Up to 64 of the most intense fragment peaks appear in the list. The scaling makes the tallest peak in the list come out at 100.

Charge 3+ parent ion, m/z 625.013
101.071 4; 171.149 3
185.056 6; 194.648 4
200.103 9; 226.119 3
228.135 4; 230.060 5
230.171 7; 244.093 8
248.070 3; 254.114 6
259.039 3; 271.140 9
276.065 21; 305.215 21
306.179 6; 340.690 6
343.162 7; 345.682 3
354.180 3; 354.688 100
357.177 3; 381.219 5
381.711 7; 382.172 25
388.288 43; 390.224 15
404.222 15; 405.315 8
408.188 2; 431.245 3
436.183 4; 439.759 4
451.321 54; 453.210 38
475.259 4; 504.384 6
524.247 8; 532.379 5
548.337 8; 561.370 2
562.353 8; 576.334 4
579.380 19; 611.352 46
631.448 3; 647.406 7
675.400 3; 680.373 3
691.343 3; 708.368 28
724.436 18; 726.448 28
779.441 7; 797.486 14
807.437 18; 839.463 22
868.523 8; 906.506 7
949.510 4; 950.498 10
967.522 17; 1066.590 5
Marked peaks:
| m/z | ion |
|---|---|
| 101.071 | Imm-Q |
| 228.135 | internal VQ |
| 244.093 | internal QD |
| 248.070 | a2 |
| 276.065 | b2 |
| 305.215 | intact tag |
| 306.179 | y2 2+ |
| 343.162 | internal VQD |
| 345.682 | b3-H2O 2+ |
| 354.688 | b3 2+ |
| 357.177 | internal QDL |
| 404.222 | b4 2+ |
| 451.321 | y1 |
| 475.259 | y5-H2O 2+ |
| 504.384 | internal K(tmtpro)V-CO |
| 532.379 | internal K(tmtpro)V |
| 548.337 | internal DK(tmtpro) |
| 611.352 | y2 |
| 631.448 | internal K(tmtpro)VV |
| 647.406 | internal DK(tmtpro)V |
| 680.373 | a3 |
| 691.343 | b3-NH3 |
| 708.368 | b3 |
| 724.436 | y3 |
| 779.441 | a4 |
| 807.437 | b4 |
| 839.463 | y4 |
| 906.506 | b5 |
| 949.510 | y5-H2O |
| 950.498 | y5-NH3 |
| 967.522 | y5 |
| 1066.590 | y6 |
Sequence: C(cam)DK(tmtpro)VVQDLC(cam)K(tmtpro)
Confidence: 0.99
PTMs: carbamidomethylation on C1, a TMTpro tag on K3, carbamidomethylation on C9 and a TMTpro tag on K10; Molecular formula: C67[13C]14H139N17[15N]4O24S2; Calculated mass: 1872.0094 Da; Share of listed intensity explained: 60%; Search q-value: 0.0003; Source protein: Electron transfer flavoprotein subunit alpha, mitochondrial (Etfa, Q99LC5); Species: Mus musculus; Observed mass: 1872.017 Da; Residues the ladder does not order: C1-D2

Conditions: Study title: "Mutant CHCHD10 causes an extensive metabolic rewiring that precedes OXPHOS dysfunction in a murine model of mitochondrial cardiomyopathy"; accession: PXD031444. The biological source of the sample is Mus musculus. Sample details: material: heart. Digestion: trypsin. The measurements used Orbitrap Fusion Lumos as the mass spectrometer and HCD for fragmentation.